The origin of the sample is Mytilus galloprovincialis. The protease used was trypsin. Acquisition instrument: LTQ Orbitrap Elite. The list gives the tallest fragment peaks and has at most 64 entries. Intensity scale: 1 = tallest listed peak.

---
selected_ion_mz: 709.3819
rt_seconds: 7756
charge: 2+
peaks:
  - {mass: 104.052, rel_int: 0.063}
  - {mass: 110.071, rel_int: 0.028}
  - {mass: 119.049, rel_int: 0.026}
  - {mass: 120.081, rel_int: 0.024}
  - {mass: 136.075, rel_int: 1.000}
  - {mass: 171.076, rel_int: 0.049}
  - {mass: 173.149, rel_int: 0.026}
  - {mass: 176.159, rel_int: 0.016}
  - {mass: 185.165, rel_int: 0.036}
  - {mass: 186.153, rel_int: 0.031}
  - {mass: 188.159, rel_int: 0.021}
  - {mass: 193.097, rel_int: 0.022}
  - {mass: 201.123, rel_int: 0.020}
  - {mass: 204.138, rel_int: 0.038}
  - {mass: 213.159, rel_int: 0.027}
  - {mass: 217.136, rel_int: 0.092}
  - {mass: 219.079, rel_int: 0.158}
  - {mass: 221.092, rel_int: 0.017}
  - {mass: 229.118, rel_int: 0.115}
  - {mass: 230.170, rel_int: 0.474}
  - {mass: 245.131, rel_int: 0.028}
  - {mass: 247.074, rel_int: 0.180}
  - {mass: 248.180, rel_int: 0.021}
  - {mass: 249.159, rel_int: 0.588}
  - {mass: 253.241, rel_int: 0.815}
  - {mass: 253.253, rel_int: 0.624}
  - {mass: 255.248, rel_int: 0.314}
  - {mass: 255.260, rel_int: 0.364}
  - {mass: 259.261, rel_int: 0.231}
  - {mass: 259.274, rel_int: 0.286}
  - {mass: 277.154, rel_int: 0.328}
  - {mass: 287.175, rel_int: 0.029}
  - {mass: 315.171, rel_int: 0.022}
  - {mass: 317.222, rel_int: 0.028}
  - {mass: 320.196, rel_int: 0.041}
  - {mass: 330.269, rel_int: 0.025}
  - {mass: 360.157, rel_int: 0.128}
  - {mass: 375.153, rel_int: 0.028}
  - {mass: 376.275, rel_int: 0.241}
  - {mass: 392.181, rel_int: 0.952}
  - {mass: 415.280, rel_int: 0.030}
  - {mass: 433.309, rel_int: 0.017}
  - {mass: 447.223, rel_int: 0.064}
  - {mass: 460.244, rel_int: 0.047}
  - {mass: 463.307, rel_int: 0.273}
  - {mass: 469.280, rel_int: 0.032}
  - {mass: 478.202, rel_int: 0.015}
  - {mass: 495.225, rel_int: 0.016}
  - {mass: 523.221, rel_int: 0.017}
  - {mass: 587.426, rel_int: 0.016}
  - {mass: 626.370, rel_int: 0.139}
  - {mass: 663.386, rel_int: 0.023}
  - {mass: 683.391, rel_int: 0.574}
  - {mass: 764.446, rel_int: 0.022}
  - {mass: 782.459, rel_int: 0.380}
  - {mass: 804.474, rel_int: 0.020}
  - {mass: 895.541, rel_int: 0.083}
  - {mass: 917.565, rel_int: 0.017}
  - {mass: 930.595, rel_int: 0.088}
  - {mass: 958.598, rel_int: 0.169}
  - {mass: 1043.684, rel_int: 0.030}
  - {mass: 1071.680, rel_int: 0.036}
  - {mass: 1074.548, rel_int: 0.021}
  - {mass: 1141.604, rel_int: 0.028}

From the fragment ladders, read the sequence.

The precursor m/z of 709.3819 at charge 2+ translates to a neutral mass of 1416.749 Da.

In the y series, reading runs from the C-terminus and begins at water plus a proton (19.018):
y1 376.275: +357.257 = K(+229.16)
y2 463.307: +87.032 = S
y3 626.370: +163.063 = Y
y4 683.391: +57.021 = G
y5 782.459: +99.068 = V
y6 895.541: +113.082 = L/I
y8 1141.604: +246.063 = maybe D + M; order not shown
MH+ - last y ion: 276.15 = maybe L/I + Y; order not shown

The b ladder begins at 1.007 (a proton) and is read from the N-terminus:
b2 277.154: +276.147 = maybe L/I + Y; order not shown
b3 392.181: +115.027 = D
b4 523.221: +131.040 = M

These singly charged ions give only part of the sequence: <gap 276.147>DMLVGYSK[TMT6plex]. Leu and Ile weigh the same, so both are written L.

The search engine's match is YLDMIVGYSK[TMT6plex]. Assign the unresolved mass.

Gap 276.147 -> YL (276.147)
Total: 1416.753 Da calculated, 1416.749 Da from the precursor.

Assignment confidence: 99%
Peak labels: y1 = 376.275; y2 = 463.307; y3 = 626.370; y4 = 683.391; y5 = 782.459; y6 = 895.541; y8 = 1141.604; b2 = 277.154; b3 = 392.181; b4 = 523.221; y5-18 = 764.446; a2 = 249.159; a4 = 495.225; int IV-28 = 185.165; int GY-28 = 193.097; int LD-28 = 201.123; int IV = 213.159; int MI-28 = 217.136; int DM-28 = 219.079; int GY = 221.092; int LD = 229.118; int MI = 245.131; int DM = 247.074; int LDM = 360.157; Imm-M = 104.052; Imm-Y = 136.075; intact tag = 230.170